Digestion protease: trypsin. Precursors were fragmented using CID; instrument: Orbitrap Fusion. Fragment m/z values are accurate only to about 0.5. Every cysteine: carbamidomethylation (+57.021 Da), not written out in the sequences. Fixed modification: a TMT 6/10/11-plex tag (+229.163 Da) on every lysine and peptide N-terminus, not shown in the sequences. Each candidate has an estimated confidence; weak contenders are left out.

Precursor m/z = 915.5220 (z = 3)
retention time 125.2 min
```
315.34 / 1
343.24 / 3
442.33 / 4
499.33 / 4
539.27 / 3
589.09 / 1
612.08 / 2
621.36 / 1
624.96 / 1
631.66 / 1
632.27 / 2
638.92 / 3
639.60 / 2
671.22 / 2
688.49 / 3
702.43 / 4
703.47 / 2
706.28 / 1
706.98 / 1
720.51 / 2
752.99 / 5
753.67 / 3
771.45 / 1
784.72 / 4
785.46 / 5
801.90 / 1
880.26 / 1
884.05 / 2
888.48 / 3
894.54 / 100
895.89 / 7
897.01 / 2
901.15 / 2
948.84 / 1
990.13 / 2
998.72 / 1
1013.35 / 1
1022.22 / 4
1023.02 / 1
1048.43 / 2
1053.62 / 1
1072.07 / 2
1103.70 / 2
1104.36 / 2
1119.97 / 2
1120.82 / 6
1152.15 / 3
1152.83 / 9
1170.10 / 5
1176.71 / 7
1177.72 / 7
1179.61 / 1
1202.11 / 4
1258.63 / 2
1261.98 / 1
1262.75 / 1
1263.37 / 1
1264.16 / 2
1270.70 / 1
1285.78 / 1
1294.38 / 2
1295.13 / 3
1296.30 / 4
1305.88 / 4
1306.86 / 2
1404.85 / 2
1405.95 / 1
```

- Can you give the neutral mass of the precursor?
  Using (m/z − 1.00728) × 3, the mass is 2743.544 Da.

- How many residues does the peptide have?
  Number of residues: 20.

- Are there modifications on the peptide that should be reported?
  Yes, this peptide carries oxidation on M7.

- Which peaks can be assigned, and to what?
  1176.71 y10+
1022.22 b14++
499.33 b5++
702.43 y6+
343.24 b1+
703.47 y6+ M+1

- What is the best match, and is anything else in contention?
  IVPTKPM[+15.9949]VVEPFTEYPPLGR [secure]